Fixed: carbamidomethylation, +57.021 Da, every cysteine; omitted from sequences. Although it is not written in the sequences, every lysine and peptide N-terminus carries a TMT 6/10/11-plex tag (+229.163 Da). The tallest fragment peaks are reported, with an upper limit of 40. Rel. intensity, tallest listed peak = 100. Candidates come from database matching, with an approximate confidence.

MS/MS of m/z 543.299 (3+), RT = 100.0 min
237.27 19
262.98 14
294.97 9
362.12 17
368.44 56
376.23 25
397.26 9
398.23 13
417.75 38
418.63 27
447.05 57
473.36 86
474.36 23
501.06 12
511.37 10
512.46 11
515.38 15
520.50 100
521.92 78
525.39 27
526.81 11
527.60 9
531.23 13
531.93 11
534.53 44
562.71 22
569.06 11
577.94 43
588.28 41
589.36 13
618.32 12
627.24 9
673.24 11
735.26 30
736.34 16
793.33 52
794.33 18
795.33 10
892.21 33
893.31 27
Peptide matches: {"TFDSIVM[Oxidation]DPK at M+1": "90%", "RSDFDFSAPK": "10%"}
Bonds covered: 5 of 9
Order not fixed by the main ion series: T1-I5
Annotated peaks (best match):
520.50: b7++
473.36: y2
447.05: b6++
793.33: b5
577.94: b8++
588.28: y3
417.75: y5++
735.26: y4
376.23: y1
237.27: y2++
794.33: b5 isotope
736.34: y4 isotope
589.36: y3 isotope
511.37: b7-H2O++
397.26: b5++

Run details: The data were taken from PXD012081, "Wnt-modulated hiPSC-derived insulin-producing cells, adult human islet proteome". Species sampled: Homo sapiens. Sample details: run type: fraction series; material: hiPSC-derived pancreatic endocrine cells and adult pancreatic islets (mixed in TMT pool); extract: basic pH reversed-phase peptide fraction. Proteolysis: trypsin. The measurements used Orbitrap Fusion as the mass spectrometer and CID for fragmentation. The fragment scans are low resolution (about ±0.5 m/z).